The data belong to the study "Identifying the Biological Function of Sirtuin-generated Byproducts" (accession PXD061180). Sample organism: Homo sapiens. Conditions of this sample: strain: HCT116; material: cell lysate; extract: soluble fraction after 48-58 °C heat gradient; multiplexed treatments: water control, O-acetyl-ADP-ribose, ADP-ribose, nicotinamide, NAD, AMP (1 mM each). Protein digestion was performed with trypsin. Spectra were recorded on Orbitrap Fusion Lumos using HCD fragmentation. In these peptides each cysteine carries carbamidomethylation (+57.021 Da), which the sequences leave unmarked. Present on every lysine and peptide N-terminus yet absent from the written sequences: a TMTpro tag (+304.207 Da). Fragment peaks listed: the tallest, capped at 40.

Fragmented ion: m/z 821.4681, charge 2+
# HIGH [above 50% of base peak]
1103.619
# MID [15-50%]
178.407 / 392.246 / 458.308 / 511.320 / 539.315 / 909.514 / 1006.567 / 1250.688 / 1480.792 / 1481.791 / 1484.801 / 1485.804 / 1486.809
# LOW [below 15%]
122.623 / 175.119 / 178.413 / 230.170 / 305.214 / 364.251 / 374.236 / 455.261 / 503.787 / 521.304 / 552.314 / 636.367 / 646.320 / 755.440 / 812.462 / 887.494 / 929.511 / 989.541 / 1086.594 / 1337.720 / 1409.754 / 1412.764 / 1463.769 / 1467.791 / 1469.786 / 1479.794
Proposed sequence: SFPPPGPAEGLLR
Posterior probability: 99%
Lower-ranked matches: nothing close
Modified residues: only the fixed ones
Chemical formula: C70[13C]7H121N17[15N]2O20
Theoretical neutral mass: 1640.9211 Da
Precursor error: +0.3 ppm
Intensity explained: 57%
Protein's organism: Homo sapiens
Neutral mass: 1640.922 Da
Residues whose order the peaks leave open: P7-E9, G10-L12
Peak annotations: 175.119 = y1, 305.214 = intact tag, 364.251 = a1, 392.246 = b1, 455.261 = y9(2+), 458.308 = y4, 503.787 = y10(2+), 511.320 = a2, 521.304 = b2-H2O, 539.315 = b2, 552.314 = y11(2+), 636.367 = b3, 755.440 = y7, 812.462 = y8, 887.494 = b6, 909.514 = y9, 989.541 = y10-NH3, 1006.567 = y10, 1086.594 = y11-NH3, 1103.619 = y11, 1250.688 = y12